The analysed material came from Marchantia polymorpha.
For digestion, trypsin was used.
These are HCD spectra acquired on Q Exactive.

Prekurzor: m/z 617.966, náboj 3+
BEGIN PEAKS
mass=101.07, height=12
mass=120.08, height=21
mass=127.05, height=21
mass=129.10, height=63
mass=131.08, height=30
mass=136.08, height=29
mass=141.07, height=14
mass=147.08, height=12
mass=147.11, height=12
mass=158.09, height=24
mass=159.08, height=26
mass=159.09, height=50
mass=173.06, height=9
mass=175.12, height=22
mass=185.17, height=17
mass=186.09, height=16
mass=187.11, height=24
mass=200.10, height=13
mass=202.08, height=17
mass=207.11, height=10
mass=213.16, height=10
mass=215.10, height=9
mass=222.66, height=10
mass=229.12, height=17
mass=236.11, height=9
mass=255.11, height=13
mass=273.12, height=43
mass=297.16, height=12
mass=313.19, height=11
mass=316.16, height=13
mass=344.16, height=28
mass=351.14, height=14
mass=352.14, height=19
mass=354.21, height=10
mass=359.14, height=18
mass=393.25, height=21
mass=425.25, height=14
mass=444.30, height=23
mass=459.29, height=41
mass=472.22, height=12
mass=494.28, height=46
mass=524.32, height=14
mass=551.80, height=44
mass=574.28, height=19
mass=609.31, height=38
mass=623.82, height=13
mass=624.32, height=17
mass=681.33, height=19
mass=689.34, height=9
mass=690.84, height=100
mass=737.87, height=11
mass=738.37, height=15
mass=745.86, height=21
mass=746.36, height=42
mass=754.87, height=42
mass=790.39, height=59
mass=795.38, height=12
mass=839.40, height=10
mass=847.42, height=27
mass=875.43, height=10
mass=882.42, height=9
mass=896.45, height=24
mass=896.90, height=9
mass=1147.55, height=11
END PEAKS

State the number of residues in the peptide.
It has 16 residues.

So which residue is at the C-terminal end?
Arginine, symbol R.

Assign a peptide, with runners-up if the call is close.
ASNAQYDDSDILDRLR, probability 0.99

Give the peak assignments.
- 101.07: imm Q
- 131.08: a2
- 136.08: imm Y
- 141.07: b2-H2O
- 158.09: y1-NH3
- 159.08: b2
- 175.12: y1
- 186.09: internal NA
- 200.10: internal AQ
- 202.08: internal SN
- 222.66: y3++
- 229.12: internal DI
- 255.11: b3-H2O
- 273.12: b3
- 316.16: a4
- 344.16: b4
- 393.25: y6++
- 444.30: y3
- 472.22: b5
- 494.28: y8++
- 551.80: y9++
- 609.31: y10++
- 690.84: y11++
- 745.86: y12-H2O++
- 746.36: y12-NH3++
- 754.87: y12++
- 790.39: y13++
- 847.42: y14++
- 882.42: y15-NH3++